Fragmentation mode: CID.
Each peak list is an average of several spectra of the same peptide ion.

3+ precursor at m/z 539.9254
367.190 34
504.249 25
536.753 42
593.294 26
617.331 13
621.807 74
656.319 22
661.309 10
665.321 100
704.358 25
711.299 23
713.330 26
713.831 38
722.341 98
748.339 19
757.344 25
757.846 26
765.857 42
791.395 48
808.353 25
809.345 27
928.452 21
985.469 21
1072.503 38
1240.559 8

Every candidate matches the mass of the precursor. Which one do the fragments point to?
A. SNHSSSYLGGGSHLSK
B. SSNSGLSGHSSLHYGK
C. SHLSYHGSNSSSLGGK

Choice B (SSNSGLSGHSSLHYGK). Matched b and y fragment ions: 1 for A, 14 for B and 1 for C.

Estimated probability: 99%
Peak annotations:
- 367.190: y3+
- 504.249: y4+
- 536.753: y10++
- 593.294: y11++
- 617.331: y5+
- 621.807: y12++
- 656.319: y13-H2O++
- 665.321: y13++
- 704.358: y6+
- 713.330: y14-H2O++
- 713.831: y14-NH3++
- 722.341: y14++
- 757.344: y15-NH3++
- 757.846: y15-NH3++ iso1
- 765.857: y15++
- 791.395: y7+
- 809.345: b9-H2O+
- 928.452: y8+
- 985.469: y9+
- 1072.503: y10+